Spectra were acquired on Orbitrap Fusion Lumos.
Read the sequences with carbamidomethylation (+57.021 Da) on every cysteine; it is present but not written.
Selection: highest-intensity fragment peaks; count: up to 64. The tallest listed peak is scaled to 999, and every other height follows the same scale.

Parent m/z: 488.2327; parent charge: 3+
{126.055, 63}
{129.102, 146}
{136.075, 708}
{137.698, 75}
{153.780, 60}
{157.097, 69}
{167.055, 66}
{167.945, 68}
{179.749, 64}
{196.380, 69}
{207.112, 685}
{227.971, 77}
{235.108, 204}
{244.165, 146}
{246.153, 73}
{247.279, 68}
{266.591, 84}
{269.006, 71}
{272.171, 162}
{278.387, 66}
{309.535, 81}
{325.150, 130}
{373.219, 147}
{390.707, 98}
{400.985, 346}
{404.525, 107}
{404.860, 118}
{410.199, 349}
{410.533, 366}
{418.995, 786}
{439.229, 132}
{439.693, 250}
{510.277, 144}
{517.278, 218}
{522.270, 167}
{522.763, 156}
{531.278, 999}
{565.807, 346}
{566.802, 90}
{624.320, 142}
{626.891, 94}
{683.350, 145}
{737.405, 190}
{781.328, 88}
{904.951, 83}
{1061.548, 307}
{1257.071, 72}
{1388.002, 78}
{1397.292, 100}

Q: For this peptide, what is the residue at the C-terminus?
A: R = arginine.

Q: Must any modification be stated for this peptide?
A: Yes. The peptide carries the following: phosphorylation on S4.

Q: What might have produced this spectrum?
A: YAPS[+79.9663]VQLNHTPR
Probability: 0.99

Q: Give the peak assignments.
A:
ion	m/z
y(2)+	272.17
y(3)+	373.22
y(4)+	510.28
y(5)+	624.32
y(6)+	737.41
y(10)+++	410.20
b(2)+	235.11
y(9)-H3PO4++	517.28
y(10)-H3PO4++	565.81
a(2)+	207.11
Imm-Y	136.08
y(10)+++ M+1	410.53